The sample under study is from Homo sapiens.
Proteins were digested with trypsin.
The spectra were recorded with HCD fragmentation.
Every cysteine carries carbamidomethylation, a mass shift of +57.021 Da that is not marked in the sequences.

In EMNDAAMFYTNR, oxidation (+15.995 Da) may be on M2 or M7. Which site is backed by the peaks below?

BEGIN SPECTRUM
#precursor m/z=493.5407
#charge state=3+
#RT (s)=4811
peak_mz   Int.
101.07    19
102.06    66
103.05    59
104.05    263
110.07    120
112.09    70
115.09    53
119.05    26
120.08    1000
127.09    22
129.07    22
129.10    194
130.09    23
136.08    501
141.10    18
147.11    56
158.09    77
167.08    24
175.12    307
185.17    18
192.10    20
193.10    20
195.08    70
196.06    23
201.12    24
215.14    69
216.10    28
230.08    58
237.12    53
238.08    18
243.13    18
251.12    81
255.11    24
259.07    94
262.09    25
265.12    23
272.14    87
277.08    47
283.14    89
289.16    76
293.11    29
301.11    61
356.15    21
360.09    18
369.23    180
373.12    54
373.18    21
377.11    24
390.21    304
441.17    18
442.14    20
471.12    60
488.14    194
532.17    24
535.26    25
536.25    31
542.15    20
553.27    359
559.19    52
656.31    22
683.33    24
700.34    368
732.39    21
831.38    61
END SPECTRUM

The signal assigned to b2 at 277.08 and y6 at 831.38 is compatible with M2 and not with M7. The site of modification is M2; the peptide is EM[Oxidation]NDAAMFYTNR.

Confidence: near certain, 99%
Explained peaks:
| m/z | ion |
|---|---|
| 102.06 | a1 |
| 104.05 | M immonium |
| 112.09 | R-NH3 immonium |
| 120.08 | F immonium |
| 136.08 | Y immonium |
| 158.09 | y1-NH3 |
| 175.12 | y1 |
| 216.10 | int(TN) |
| 230.08 | int(ND) |
| 237.12 | int(YT-CO) |
| 259.07 | b2-H2O |
| 262.09 | int(M[Oxidation]N) |
| 265.12 | int(YT) |
| 272.14 | y2-NH3 |
| 277.08 | b2 |
| 289.16 | y2 |
| 301.11 | int(NDA) |
| 373.12 | b3-H2O |
| 373.18 | y3-NH3 |
| 377.11 | int(M[Oxidation]ND) |
| 390.21 | y3 |
| 488.14 | b4-H2O |
| 535.26 | y4-H2O |
| 536.25 | y4-NH3 |
| 553.27 | y4 |
| 559.19 | b5-H2O |
| 700.34 | y5 |
| 831.38 | y6 |